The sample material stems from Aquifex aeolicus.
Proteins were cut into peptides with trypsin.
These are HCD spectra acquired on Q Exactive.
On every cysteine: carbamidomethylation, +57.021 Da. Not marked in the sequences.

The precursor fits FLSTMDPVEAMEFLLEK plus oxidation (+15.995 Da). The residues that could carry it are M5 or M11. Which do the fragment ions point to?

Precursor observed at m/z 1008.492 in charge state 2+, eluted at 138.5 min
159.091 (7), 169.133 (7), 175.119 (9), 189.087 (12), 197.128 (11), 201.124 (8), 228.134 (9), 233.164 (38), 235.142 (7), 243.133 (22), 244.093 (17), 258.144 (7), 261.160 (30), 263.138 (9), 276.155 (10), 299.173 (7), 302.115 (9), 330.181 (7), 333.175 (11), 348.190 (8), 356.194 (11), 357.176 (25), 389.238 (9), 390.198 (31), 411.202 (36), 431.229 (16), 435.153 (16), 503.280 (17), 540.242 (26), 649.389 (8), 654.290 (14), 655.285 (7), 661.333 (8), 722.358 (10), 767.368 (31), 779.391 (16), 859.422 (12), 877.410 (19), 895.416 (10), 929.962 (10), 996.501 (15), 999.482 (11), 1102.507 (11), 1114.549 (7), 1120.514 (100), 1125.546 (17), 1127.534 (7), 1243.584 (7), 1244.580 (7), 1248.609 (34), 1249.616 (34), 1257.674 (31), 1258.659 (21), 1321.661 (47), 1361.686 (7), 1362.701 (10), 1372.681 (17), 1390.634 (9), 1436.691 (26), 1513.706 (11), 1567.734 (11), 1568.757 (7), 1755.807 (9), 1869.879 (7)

Modified at M11: FLSTMDPVEAM[Oxidation]EFLLEK. What is seen for y9 at 1125.546, y11 at 1321.661 and y12 at 1436.691 fits M11 and does not fit M5.

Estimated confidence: very strong
Peak labels: 233.164 (a2) | 258.144 (y2-H2O) | 261.160 (b2) | 276.155 (y2) | 330.181 (b3-H2O) | 348.190 (b3) | 389.238 (y3) | 390.198 (internal EFL) | 431.229 (b4-H2O) | 435.153 (internal STMD) | 649.389 (y5) | 661.333 (y11^2) | 996.501 (y8) | 999.482 (precursor-H2O^2) | 1125.546 (y9) | 1257.674 (y11-CH4SO) | 1321.661 (y11) | 1436.691 (y12) | 1567.734 (y13) | 1755.807 (y15) | 1869.879 (b16)